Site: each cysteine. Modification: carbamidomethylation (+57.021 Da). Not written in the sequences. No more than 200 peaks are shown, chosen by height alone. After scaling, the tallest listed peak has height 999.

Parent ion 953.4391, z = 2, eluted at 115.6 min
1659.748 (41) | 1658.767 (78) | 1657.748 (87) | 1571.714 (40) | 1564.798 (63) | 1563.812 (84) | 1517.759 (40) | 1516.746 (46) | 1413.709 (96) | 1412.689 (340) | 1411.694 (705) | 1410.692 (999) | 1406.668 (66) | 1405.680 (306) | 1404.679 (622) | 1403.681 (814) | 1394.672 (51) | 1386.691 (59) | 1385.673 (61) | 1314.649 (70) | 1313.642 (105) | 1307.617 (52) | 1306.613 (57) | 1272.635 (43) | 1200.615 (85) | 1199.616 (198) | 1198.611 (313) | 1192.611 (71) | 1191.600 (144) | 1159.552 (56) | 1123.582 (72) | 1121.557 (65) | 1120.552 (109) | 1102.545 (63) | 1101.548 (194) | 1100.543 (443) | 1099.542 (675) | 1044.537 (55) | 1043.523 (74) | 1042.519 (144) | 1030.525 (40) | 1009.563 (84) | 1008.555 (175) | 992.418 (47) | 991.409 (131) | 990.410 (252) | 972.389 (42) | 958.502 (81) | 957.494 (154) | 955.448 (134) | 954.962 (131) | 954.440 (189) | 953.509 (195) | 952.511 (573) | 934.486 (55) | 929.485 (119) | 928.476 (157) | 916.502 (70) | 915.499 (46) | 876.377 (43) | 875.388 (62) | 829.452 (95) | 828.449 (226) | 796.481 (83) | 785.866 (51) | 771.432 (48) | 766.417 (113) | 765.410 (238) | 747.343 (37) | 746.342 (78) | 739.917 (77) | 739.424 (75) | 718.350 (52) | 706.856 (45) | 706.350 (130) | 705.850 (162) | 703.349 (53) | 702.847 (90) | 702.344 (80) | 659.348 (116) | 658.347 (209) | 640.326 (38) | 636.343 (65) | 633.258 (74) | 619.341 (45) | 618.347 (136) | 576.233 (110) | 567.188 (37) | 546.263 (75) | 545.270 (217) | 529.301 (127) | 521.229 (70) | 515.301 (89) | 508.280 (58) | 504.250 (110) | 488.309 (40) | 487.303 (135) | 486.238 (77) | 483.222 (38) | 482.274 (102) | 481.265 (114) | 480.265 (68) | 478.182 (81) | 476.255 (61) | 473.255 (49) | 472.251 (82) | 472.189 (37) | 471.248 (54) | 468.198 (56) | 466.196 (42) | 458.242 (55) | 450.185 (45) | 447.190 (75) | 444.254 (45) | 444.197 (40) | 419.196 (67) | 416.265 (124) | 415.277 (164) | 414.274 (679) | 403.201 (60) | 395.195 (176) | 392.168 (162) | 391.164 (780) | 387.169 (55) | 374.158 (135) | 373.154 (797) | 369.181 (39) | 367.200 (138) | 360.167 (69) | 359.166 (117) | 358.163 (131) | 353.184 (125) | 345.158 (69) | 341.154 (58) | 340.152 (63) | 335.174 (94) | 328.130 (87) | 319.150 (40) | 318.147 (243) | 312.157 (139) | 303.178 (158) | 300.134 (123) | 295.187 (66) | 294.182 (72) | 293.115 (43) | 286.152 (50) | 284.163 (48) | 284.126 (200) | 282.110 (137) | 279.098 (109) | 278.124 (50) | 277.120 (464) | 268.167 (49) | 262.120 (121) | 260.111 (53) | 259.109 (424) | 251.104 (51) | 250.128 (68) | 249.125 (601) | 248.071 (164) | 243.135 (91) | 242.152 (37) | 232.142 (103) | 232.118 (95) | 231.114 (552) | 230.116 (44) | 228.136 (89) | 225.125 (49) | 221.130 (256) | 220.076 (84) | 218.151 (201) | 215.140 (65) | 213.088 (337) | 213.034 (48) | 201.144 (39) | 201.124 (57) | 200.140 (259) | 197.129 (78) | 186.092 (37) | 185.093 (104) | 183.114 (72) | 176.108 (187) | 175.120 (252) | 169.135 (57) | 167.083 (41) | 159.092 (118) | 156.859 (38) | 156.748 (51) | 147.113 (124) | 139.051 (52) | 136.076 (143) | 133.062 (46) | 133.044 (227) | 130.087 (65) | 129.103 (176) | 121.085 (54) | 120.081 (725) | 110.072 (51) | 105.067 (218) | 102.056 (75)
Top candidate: FTSCPDVGNYFMAIQR (prob. 99%)
Calculated monoisotopic mass: 1904.8549 Da
Mass error: +4.6 ppm
Cleavages seen: 14 of 15
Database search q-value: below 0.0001
Organism: Candida albicans
Neutral mass: 1904.864 Da
Order not shown by the fragments: F1-T2
Peak assignments:
- Imm-F, 120.08
- Imm-F 13C, 121.09
- Imm-C(cam), 133.04
- Imm-Y, 136.08
- y1, 175.12
- a2, 221.13
- b2-H2O, 231.11
- b2-H2O 13C, 232.12
- b2, 249.13
- b2 13C, 250.13
- y2-NH3, 286.15
- y2, 303.18
- int PDV, 312.16
- b3-H2O, 318.15
- b3-H2O 13C, 319.15
- int PDVG, 369.18
- y3, 416.27
- int CPDV, 472.19
- b4-H2O, 478.18
- int PDVGN, 483.22
- y4, 487.30
- y4 13C, 488.31
- y5, 618.35
- y12^2, 705.85
- y12^2 13C, 706.35
- y12^2 13C2, 706.86
- y6, 765.41
- y6 13C, 766.42
- y13^2, 785.87
- y7, 928.48
- y7 13C, 929.49
- y8, 1042.52
- y8 13C, 1043.52
- y9, 1099.54
- y9 13C, 1100.54
- y9 13C2, 1101.55
- y9 13C3, 1102.55
- y10, 1198.61
- y10 13C, 1199.62
- y10 13C2, 1200.62
- y11, 1313.64
- y11 13C, 1314.65
- y12, 1410.69
- y12 13C, 1411.69
- y12 13C2, 1412.69
- y14, 1657.75
Probable co-eluting peptide: EFNLPDAYEGIEDPVAK/2 at m/z 953.96, with y1 147.11, y2 218.15, b2 277.12, b3 391.16, y4 414.27, b4 504.25, y5 529.30, y6 658.35, y7 771.43, y8 828.45, y9 957.49, y10 1120.55, y11 1191.60, y13 1403.68

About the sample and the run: Derived from Candida albicans. The sample: material: isolated mitochondria; extract: FASP trypsin digest. Proteins were subjected to digestion with trypsin. The spectra come from LTQ Orbitrap Elite, and fragmentation was by HCD.